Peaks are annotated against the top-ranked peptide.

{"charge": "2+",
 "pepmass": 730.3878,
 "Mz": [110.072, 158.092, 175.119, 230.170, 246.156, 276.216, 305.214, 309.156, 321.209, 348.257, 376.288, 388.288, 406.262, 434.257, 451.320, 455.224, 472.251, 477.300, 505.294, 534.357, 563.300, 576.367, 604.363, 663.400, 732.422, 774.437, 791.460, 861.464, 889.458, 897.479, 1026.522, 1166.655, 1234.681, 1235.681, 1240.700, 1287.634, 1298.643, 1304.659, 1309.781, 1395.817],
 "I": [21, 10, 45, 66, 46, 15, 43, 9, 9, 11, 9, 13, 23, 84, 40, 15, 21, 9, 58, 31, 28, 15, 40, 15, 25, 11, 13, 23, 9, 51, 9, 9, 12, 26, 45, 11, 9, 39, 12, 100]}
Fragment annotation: y1-NH3 = 158.092 | y1 = 175.119 | y2 = 246.156 | intact tag = 305.214 | a1 = 406.262 | b1 = 434.257 | y4-NH3 = 455.224 | y4 = 472.251 | b2 = 563.300 | a5 = 861.464 | b5 = 889.458 | y8 = 897.479 | y9 = 1026.522
Suggested sequence: [TMTpro]-EEPQTVPEAR
P(correct): 0.99
Next best: none in contention
PTMs: a TMTpro tag on the N-terminus
Formula: C56[13C]7H103N15[15N]2O22
Monoisotopic mass: 1458.7639 Da
Intensity explained: 38%
Source protein: Transcription factor JunB (JUNB, P17275)
Species: Homo sapiens
Observed mass: 1458.761 Da
Residues whose order the peaks leave open: P3-T5, P7-E8

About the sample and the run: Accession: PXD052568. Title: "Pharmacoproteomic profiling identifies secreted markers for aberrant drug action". The sample is from Homo sapiens. The sample: strain: HepaRG. The digestion used trypsin.